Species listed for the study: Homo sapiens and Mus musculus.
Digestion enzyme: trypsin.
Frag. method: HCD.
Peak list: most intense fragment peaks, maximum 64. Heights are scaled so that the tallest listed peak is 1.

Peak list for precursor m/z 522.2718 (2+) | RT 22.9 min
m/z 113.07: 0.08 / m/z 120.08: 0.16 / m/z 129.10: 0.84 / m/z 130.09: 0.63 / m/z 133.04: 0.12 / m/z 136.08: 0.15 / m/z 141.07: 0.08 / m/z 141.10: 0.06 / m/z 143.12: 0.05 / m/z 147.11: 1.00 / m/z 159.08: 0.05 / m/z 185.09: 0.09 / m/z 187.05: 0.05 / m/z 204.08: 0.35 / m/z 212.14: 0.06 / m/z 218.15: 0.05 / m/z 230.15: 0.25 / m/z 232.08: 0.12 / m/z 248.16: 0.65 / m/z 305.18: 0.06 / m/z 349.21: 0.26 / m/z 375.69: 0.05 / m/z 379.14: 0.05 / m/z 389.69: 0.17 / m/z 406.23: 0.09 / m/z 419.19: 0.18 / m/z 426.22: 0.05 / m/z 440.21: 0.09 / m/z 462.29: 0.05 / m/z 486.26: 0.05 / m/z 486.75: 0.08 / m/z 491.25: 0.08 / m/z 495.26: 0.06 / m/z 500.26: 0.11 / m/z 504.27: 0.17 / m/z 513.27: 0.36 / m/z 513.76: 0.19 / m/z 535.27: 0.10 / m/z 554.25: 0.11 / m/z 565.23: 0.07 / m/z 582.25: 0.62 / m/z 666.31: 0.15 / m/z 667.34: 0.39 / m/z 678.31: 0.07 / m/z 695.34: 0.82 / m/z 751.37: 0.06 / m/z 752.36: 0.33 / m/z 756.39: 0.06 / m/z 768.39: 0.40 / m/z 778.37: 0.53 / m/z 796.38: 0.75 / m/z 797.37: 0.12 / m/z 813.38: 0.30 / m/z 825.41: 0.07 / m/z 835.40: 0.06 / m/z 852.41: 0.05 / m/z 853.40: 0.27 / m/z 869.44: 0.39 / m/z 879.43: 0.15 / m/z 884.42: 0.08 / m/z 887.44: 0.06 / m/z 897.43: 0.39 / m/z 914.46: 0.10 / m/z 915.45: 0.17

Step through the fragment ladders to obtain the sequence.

The precursor has m/z 522.2718 and charge 2+, which gives a neutral mass of 1042.529 Da.

y-ion series, C-terminus onward, starting at 19.018 (water plus a proton):
y1 147.11: +128.09 = K
y2 248.16: +101.05 = T
y3 349.21: +101.05 = T
y4 462.29: +113.08 = L/I
y6 756.39: +294.10 = perhaps F + M(+15.99), or M + Y (order unknown)
y7 887.44: +131.05 = M
The gap from the last y ion to the whole peptide (MH+) is 156.10, which corresponds to R

Beginning at a proton (1.007), read the b ions from the N-terminus:
b(n) 419.19: +418.18 = an unread stretch
b(n) 582.25: +163.06 = Y
b(n) 695.34: +113.09 = L/I
b(n) 796.38: +101.04 = T
b(n) 897.43: +101.05 = T
Difference between MH+ less water and the last b ion: 128.10 = K

Across the two ladders, b 419.19 to the complement of y 756.39: 131.04 = M

The peptide that matches is RMMYLTTK, with a calculated mass of 1042.530 Da. The mass differences alone cannot distinguish L from I.

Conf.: confident
Matched peaks: 129.10 = y1-18, 130.09 = y1-17, 136.08 = immonium Y, 147.11 = y1, 230.15 = y2-18, 248.16 = y2, 349.21 = y3, 389.69 = b6-18^2+, 419.19 = b3, 440.21 = b7-18^2+, 462.29 = y4, 513.27 = precursor-18^2+, 513.76 = precursor-17^2+, 554.25 = a4, 565.23 = b4-17, 582.25 = b4, 667.34 = a5, 678.31 = b5-17, 695.34 = b5, 756.39 = y6, 768.39 = a6, 778.37 = b6-18, 796.38 = b6, 869.44 = a7, 879.43 = b7-18, 887.44 = y7, 897.43 = b7